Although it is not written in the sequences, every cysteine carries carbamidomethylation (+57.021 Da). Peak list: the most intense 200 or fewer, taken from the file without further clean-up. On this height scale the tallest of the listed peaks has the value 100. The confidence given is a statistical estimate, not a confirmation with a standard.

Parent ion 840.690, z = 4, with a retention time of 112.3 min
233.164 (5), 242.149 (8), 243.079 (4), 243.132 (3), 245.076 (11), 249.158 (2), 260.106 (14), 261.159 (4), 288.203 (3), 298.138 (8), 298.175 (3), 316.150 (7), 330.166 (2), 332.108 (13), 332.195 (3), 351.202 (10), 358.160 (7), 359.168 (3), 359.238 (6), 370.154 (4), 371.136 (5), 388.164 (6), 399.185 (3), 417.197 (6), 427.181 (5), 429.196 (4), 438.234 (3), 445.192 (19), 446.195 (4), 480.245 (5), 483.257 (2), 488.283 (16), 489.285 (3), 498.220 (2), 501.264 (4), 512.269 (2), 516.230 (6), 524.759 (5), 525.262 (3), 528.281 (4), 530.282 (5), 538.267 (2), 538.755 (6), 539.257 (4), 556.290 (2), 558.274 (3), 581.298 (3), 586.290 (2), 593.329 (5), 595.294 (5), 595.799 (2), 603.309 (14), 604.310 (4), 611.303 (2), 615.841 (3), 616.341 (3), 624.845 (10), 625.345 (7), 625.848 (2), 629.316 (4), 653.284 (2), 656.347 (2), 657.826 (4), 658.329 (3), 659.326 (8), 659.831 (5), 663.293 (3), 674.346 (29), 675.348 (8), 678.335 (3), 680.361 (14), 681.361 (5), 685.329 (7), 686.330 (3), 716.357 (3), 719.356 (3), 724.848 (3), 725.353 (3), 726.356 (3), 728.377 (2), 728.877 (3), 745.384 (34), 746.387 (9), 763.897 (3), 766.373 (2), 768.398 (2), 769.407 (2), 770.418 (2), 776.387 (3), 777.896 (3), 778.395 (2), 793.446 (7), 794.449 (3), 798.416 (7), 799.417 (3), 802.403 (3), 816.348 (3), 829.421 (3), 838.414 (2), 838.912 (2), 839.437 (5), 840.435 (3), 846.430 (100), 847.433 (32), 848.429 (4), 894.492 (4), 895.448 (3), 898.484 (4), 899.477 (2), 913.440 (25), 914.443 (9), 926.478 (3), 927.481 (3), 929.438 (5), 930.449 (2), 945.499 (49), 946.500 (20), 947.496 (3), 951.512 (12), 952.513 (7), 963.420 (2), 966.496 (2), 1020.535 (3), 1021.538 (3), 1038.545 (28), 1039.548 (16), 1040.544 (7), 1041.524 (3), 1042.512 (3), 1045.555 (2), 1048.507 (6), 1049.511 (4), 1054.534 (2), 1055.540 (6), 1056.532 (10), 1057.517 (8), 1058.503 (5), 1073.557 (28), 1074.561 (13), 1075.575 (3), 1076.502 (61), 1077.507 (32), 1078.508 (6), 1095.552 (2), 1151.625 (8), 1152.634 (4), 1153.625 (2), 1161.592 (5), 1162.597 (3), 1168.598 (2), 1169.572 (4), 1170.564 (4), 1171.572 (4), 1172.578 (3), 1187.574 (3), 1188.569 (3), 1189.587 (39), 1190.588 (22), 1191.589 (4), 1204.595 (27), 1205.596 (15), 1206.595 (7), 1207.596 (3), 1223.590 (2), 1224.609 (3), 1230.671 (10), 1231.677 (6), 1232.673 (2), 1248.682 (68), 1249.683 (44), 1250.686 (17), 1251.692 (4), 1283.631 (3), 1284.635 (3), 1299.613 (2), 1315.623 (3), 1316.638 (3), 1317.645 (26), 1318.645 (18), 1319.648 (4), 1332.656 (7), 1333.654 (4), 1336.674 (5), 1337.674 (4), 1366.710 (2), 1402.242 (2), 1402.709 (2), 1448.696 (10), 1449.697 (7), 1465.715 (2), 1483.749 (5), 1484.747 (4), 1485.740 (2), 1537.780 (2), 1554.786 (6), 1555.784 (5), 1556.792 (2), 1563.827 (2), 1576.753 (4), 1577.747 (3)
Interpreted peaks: 351.202 is y3 +FGK; 480.245 is y4 +E; 593.329 is y5 +L; 680.361 is y6 +S; 793.446 is y7 +L; 894.492 is y8 +T; 951.512 is y9 +G; 1038.545 is y10 +S; 1151.625 is y11 +L; 1248.682 is y12 +P; 624.845 is y12++; 1563.827 is y15 +DTV; 316.150 is b3 +LSD; 445.192 is b4 +E; 558.274 is b5 +I; 629.316 is b6 +A; 776.387 is b7 +F; 1283.631 is b11; 1483.749 is b13 +LS; 1056.532 is b19++; 1161.592 is b21++ +PL; 1020.535 is y10-H2O; 1230.671 is y12-H2O; 615.841 is y12-H2O++; 298.138 is b3-H2O; 427.181 is b4-H2O; 611.303 is b6-H2O; 417.197 is a4; 530.282 is a5; 298.175 is TVP internal; 330.166 is SLE internal; 332.108 is SDE internal; 358.160 is DEI internal; 429.196 is DEIA internal; 446.195 is b4 isotope; 616.341 is y12-H2O++ isotope; 625.345 is y12++ isotope; 625.848 is y12++ 2nd isotope; 681.361 is y6 isotope; 794.449 is y7 isotope; 952.513 is y9 isotope; 1021.538 is y10-H2O isotope; 1039.548 is y10 isotope; 1040.544 is y10 2nd isotope; 1152.634 is y11 isotope; 1231.677 is y12-H2O isotope; 1232.673 is y12-H2O 2nd isotope; 1249.683 is y12 isotope; 1250.686 is y12 2nd isotope; 1251.692 is y12 3rd isotope; 1284.635 is b11 isotope; 1484.747 is b13 isotope; 1485.740 is b13 2nd isotope
ID: LSDEIAFLQEHLSQGKDTVPLSGTLSLEFGK, high
Chemical formula: C150H239N37O50; Monoisotopic mass: 3358.7297 Da; Share of listed intensity explained: 29%; Backbone bonds with an ion: 18 of 30; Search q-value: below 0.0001; From protein: Aminoacyltransferase (IGS65_004440, A0AAX1K6G2); Position in protein: 280-310; Taxon: Streptococcus mutans; Precursor neutral mass: 3358.731 Da; Residues the ladder does not order: L1-D3, L8-H11, L12-S13, Q14-K16, D17-V19, F29-K31
Looks chimeric with: FLASHELDYIQMQVTAADEALR [z=3] - 261.159 is b2; 288.203 is y2; 332.195 is b3; 359.238 is y3; 488.283 is y4; 556.290 is b5; 603.309 is y5; 674.346 is y6; 685.329 is b6; 745.384 is y7; 798.416 is b7; 846.430 is y8; 913.440 is b8; 945.499 is y9; 1073.557 is y10; 1076.502 is b9; 1189.587 is b10; 1204.595 is y11; 1317.645 is b11; 1332.656 is y12; 1448.696 is b12; 1576.753 is b13

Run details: The sample was sourced from Streptococcus mutans serotype C. The sample: material: cytoplasmic membrane; medium: Terleckyj defined medium; genotype: srtA deletion. The proteins underwent trypsin digestion. What were the spectra measured on? Q Exactive HF.